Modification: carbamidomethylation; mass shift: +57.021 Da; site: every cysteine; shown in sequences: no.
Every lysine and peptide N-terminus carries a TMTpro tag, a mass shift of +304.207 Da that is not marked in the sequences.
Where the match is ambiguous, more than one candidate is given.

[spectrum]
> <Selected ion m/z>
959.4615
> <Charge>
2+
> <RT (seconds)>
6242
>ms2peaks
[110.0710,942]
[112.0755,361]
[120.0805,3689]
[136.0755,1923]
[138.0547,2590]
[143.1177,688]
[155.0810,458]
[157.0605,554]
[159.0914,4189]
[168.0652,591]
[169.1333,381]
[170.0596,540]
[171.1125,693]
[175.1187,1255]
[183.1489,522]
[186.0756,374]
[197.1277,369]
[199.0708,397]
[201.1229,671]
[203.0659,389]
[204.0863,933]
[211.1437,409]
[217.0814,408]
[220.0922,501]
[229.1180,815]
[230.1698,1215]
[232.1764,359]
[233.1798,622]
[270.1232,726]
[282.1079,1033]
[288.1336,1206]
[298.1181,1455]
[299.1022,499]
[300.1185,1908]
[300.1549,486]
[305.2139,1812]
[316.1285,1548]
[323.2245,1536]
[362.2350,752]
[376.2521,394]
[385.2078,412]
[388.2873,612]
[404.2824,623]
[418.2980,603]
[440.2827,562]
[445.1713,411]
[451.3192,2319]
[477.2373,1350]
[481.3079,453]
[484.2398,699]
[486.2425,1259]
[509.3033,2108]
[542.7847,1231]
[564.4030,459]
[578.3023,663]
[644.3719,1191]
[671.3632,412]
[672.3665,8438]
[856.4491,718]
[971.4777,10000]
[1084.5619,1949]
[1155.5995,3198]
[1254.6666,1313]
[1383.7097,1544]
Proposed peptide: GFYPSDIAVEWESN
Assignment confidence: firm
Mods: only the fixed ones; Formula: C82[13C]7H125N17[15N]2O28; Calculated monoisotopic mass: 1916.9117 Da; Precursor error: -1.7 ppm; Bonds covered: 10 of 13; Measured neutral mass: 1916.908 Da; Specificity: one end was not made by the enzyme; Order taken from the database: P4-S5, W11-E12, S13-N14
Peaks accounted for:
imm F: 120.0805
imm Y: 136.0755
int AV-CO: 143.1177
imm W: 159.0914
int AV: 171.1125
int ES-H2O: 199.0708
int DI-CO: 201.1229
y2-NH3: 203.0659
int ES: 217.0814
y2: 220.0922
int DI: 229.1180
int PSD-H2O: 282.1079
int EW-CO: 288.1336
int EW-H2O: 298.1181
int PSD: 300.1185
int DIA: 300.1549
cleaved tag: 305.2139
int EW: 316.1285
b1: 362.2350
int EWE: 445.1713
a2: 481.3079
int PSDIA: 484.2398
b2: 509.3033
a3: 644.3719
b3: 672.3665
b5: 856.4491
b6: 971.4777
b7: 1084.5619
b8: 1155.5995
b9: 1254.6666
b10: 1383.7097

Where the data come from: Organism of origin: Homo sapiens. The proteins had been digested by trypsin. The peptide ions were fragmented by HCD; the mass spectrometer was Orbitrap Exploris 480.